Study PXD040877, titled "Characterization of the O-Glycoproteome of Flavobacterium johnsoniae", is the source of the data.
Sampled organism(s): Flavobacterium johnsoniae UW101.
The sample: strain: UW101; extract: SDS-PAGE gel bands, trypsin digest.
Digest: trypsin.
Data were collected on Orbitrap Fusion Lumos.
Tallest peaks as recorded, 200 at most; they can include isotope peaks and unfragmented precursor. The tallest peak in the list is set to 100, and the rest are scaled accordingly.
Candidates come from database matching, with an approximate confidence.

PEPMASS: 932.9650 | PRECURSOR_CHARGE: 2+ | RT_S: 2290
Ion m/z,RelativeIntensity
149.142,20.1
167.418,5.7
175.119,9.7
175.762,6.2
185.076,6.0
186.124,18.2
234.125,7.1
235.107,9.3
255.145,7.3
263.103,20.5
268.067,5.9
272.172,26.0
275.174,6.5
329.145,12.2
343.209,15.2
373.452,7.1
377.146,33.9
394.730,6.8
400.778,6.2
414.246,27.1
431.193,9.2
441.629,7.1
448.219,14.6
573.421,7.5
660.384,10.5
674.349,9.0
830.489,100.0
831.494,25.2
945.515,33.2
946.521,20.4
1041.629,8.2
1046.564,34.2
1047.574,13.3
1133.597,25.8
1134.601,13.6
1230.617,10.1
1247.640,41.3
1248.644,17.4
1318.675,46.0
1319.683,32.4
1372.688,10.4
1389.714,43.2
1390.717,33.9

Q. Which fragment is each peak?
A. 830.49 y(8), 1318.68 y(13), 1389.71 y(14), 1247.64 y(12), 1046.56 y(10), 377.15 b(3), 1390.72 y(14) isotope, 945.52 y(9), 1319.68 y(13) isotope, 414.25 y(4), 272.17 y(2), 1133.60 y(11), 831.49 y(8) isotope, 263.10 b(2), 946.52 y(9) isotope, 1248.64 y(12) isotope, 343.21 y(3), 1134.60 y(11) isotope, 1047.57 y(10) isotope, 329.15 DNV internal, 660.38 y(6), 1372.69 y(14)-NH3, 1230.62 y(12)-NH3, 175.12 y(1), 235.11 a(2), 255.15 y(2)-NH3

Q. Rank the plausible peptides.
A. FDNVAANSTN(deam)GLFVAAPR
Confidence: 0.99

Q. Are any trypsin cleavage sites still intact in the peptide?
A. None.

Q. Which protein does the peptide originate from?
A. Chitinase ChiA (chiA, A5FB63), residues 315 to 332.

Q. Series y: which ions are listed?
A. y1, y2, y3, y4, y6, y8, y9, y10, y11, y12, y13 and y14.

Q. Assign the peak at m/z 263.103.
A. m/z 263.103, ion b(2), the first 2 residues (FD), charge 1+.